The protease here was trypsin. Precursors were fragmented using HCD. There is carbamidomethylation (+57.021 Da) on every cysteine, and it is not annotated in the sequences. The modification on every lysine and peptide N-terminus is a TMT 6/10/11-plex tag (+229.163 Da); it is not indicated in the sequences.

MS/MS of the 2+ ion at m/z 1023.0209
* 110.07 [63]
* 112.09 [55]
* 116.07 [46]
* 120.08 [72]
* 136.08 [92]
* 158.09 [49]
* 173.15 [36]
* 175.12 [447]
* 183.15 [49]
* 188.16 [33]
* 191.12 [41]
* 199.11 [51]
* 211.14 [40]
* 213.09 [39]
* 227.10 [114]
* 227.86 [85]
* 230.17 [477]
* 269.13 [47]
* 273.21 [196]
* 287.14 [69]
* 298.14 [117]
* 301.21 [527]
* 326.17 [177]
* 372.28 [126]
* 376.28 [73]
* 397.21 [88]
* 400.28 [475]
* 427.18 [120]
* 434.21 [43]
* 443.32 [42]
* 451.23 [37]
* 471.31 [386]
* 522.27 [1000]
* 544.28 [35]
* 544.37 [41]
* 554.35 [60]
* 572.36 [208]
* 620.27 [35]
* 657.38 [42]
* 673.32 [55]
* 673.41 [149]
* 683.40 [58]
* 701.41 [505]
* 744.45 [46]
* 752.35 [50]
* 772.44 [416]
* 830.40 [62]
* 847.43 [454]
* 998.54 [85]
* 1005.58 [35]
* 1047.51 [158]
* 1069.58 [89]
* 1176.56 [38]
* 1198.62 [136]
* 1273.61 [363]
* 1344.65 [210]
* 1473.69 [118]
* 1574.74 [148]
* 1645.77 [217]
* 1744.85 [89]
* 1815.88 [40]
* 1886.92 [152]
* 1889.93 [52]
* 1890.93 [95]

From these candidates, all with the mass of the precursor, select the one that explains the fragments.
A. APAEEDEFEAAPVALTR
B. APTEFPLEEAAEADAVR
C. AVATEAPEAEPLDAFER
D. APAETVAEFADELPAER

AVATEAPEAEPLDAFER, candidate C. b and y ions that find a matching peak: 3 for A, 3 for B, 21 for C and 6 for D.

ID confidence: secure
Annotated peaks: 112.09 (immonium R-NH3) | 120.08 (immonium F) | 158.09 (y1-NH3) | 175.12 (y1) | 183.15 (internal PL-CO) | 199.11 (internal PE-CO) | 211.14 (internal PL) | 227.10 (internal PE) | 230.17 (tag ion) | 273.21 (a1) | 287.14 (y2-NH3) | 298.14 (internal EAP) | 301.21 (b1) | 326.17 (internal PLD) | 372.28 (a2) | 397.21 (internal PLDA) | 400.28 (b2) | 427.18 (internal EAPE) | 434.21 (y3-NH3) | 443.32 (a3) | 451.23 (y3) | 471.31 (b3) | 522.27 (y4) | 544.28 (internal PLDAF) | 544.37 (a4) | 554.35 (b4-H2O) | 572.36 (b4) | 620.27 (y5-NH3) | 673.32 (internal PLDAFE) | 673.41 (a5) | 683.40 (b5-H2O) | 701.41 (b5) | 744.45 (a6) | 772.44 (b6) | 830.40 (y7-NH3) | 847.43 (y7) | 998.54 (b8) | 1047.51 (y9) | 1069.58 (b9) | 1176.56 (y10) | 1198.62 (b10) | 1273.61 (y11) | 1344.65 (y12) | 1473.69 (y13) | 1574.74 (y14) | 1645.77 (y15) | 1744.85 (y16)